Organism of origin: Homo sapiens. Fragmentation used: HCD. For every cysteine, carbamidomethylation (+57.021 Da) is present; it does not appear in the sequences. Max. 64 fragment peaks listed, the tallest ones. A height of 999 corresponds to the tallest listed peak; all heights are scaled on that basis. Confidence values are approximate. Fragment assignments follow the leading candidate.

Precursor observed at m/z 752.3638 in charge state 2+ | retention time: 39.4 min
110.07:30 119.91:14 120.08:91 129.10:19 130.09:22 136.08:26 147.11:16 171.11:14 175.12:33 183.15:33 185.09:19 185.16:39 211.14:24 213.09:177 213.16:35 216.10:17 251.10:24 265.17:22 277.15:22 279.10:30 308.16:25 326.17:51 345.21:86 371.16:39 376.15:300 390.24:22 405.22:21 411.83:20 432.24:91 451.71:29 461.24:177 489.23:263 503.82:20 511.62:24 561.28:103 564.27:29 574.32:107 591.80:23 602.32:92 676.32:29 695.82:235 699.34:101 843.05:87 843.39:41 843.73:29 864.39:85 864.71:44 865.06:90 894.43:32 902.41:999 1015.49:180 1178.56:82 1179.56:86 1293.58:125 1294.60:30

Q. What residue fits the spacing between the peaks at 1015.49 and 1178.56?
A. Gap 163.07: tyrosine (Y), residue mass 163.06.

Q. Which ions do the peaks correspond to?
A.
m/z 129.10: y1-H2O
m/z 130.09: y1-NH3
m/z 136.08: imm Y
m/z 147.11: y1
m/z 183.15: a2
m/z 185.09: internal SP
m/z 211.14: b2
m/z 213.09: internal PD
m/z 251.10: internal DY-CO
m/z 277.15: internal YL
m/z 279.10: internal DY
m/z 308.16: b3-H2O
m/z 326.17: b3
m/z 345.21: y3
m/z 376.15: internal PDY
m/z 432.24: y4
m/z 451.71: y8 2+
m/z 461.24: a4
m/z 489.23: b4
m/z 561.28: y5
m/z 574.32: a5
m/z 602.32: b5
m/z 676.32: y6
m/z 695.82: y12 2+
m/z 902.41: y8
m/z 1015.49: y9
m/z 1178.56: y10
m/z 1179.56: y10 isotope
m/z 1293.58: y11

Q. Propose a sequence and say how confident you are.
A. LPDYLPEDESPTK
How sure: 0.99
Alternatives: none close

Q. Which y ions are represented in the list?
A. y1, y3, y4, y5, y6, y8, y9, y10, y11 and y12.